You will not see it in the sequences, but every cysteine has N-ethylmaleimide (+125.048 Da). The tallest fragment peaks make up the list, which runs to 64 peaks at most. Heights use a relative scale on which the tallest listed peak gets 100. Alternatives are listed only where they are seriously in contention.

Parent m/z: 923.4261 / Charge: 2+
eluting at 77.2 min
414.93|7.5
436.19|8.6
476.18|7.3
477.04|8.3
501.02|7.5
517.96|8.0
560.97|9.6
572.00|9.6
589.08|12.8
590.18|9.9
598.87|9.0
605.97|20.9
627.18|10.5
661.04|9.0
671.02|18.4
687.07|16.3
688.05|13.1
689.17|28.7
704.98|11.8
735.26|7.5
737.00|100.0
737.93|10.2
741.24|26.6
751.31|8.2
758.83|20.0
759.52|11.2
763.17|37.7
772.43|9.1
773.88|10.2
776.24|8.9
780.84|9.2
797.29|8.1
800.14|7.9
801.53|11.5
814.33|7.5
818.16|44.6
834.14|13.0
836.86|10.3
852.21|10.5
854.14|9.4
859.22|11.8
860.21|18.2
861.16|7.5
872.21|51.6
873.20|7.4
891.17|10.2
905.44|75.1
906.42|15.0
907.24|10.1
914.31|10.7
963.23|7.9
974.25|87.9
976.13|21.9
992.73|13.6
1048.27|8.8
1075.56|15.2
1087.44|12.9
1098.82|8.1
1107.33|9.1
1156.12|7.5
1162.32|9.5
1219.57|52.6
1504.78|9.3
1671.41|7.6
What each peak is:
- 436.19: y4+
- 763.17: y6+
- 1075.56: y9+
- 1162.32: y10+
- 1219.57: y11+
- 1504.78: y14+
- 627.18: b5+
- 852.21: b8-H2O+
- 914.31: p-H2O++
Top candidate: LCEGVGSVNVCVSSSR
How sure: strong, 90%
Chemical formula: C75H124N22O28S2
Measured neutral mass: 1844.838 Da
Stretches of unproven order: L1-C2, E3-V5, V8-V10, C11-V12, S13-R16

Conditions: Digestion enzyme: trypsin. Recorded with CID fragmentation (instrument: Orbitrap Fusion Lumos). Low-resolution MS/MS; allow 0.5 m/z on fragment masses.